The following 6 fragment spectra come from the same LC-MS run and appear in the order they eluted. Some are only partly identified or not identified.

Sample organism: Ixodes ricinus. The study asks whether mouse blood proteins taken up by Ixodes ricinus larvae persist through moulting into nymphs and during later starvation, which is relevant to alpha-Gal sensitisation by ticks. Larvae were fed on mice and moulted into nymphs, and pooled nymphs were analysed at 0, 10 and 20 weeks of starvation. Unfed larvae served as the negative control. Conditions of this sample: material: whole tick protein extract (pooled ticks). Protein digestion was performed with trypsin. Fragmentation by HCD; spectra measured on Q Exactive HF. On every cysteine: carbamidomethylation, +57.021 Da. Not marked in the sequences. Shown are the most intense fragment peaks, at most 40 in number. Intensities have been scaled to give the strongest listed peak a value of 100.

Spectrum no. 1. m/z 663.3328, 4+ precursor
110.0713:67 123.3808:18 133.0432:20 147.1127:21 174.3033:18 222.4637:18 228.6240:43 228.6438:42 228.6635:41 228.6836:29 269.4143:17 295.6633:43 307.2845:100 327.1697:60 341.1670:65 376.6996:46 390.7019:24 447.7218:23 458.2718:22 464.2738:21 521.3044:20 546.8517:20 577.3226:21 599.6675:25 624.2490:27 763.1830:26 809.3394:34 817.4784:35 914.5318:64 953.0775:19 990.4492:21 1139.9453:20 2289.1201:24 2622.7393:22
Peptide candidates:
1) IRGHGCVNCEALETHPGLATSQIK at M+2: 90%
PTMs: only the fixed ones
Source protein: Putative vitellogenin (A0A6B0VBT1)
Location: 196-219
Peak assignments: y1 (147.1127), y8 (817.4784), y9 (914.5318), b4 (464.2738), b6 2+ (341.1670), b7 2+ (390.7019), b8 2+ (447.7218), imm H (110.0713), imm C(cam) (133.0432)

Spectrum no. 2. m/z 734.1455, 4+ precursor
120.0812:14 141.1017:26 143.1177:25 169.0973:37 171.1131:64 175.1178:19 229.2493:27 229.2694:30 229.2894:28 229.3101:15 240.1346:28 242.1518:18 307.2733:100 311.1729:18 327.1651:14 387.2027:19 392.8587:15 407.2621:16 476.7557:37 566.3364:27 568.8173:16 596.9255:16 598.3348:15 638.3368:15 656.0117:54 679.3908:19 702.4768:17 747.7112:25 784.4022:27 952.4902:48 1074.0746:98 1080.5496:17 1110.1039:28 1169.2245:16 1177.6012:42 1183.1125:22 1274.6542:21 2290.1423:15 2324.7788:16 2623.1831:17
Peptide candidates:
1) VAASPAAFAPSAGRPLPPPPGAPAQGTHSVR at M+1: 90%
PTMs: none
Peak assignments: y1 (175.1178), y7 (784.4022), y9 (952.4902), y9 2+ (476.7557), y11 (1080.5496), y12 (1177.6012), y13 (1274.6542), y22 2+ (1074.0746), y24 2+ (1183.1125), b2 (171.1131), b3 (242.1518), y6-H2O (638.3368), b4-H2O (311.1729), a2 (143.1177), internal PA-CO (141.1017), internal PA (169.0973), internal PAA (240.1346), internal AASP (327.1651), internal PAAF (387.2027), imm F (120.0812)

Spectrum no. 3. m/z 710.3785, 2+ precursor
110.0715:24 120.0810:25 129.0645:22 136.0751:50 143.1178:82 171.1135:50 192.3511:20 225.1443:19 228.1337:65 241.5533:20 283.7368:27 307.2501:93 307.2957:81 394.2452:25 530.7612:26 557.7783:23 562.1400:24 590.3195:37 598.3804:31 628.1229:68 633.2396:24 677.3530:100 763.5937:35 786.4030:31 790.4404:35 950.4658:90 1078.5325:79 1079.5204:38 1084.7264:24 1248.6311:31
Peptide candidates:
1) AVGIQCLSGTGSLR at M+1: 99%
PTMs: only the fixed ones
Source protein: Aspartate aminotransferase (A0A0K8RKI9)
Location: 98-111
Peak assignments: y6 (590.3195), y7 (677.3530), y8 (790.4404), y9 (950.4658), y10 (1078.5325), y12 (1248.6311), b2 (171.1135), b3 (228.1337), y10-H2O 2+ (530.7612), a2 (143.1178)

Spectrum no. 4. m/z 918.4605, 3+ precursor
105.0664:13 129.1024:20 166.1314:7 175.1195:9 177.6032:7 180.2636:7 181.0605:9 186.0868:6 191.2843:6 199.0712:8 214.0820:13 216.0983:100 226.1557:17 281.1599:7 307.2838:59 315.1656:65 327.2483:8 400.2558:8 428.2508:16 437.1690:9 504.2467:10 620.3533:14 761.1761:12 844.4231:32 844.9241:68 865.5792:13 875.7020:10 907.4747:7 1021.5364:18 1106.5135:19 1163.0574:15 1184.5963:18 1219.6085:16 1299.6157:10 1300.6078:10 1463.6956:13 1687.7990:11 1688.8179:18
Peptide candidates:
1) SQVILSTGYDPKYDYGGSSIFAQVR at M+2: 90%
PTMs: none
Source protein: Putative vitellogenin (A0A6B0VFW3)
Location: 658-682
Peak assignments: y1 (175.1195), y5 (620.3533), y10 (1021.5364), y11 (1184.5963), y12 (1299.6157), y15 2+ (844.4231), b2 (216.0983), b3 (315.1656), b4 (428.2508), b2-NH3 (199.0712), a4 (400.2558), internal PK (226.1557), internal TGYD (437.1690), internal YDPK (504.2467), y15 2+ isotope (844.9241), y12 isotope (1300.6078)

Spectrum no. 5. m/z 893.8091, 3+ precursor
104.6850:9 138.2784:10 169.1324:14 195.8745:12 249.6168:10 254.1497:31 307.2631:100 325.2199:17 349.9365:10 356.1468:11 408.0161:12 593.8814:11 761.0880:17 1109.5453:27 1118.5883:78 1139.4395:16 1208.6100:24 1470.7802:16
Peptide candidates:
1) LVDHSVESLEVPVGVPEEVVNLYR at M+1: 60%
Peak assignments: y9 (1118.5883), y13 (1470.7802), b10 (1109.5453), b11 (1208.6100), internal PVG (254.1497), internal PEE (356.1468)

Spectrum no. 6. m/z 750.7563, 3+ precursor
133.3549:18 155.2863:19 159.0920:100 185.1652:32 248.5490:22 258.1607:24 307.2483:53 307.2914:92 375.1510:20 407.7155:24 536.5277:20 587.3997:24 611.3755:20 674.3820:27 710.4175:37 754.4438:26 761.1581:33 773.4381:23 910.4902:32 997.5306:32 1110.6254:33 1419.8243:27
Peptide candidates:
1) VLWVNMSPIVISHVLVDTAR at M+1: 90%
PTMs: none
Source protein: Putative secreted protein (A0A147BML1)
Location: 189-208
Peak assignments: y6 (674.3820), y7 (773.4381), y9 (997.5306), y10 (1110.6254), y13 (1419.8243), y13 2+ (710.4175), a2 (185.1652), imm W (159.0920)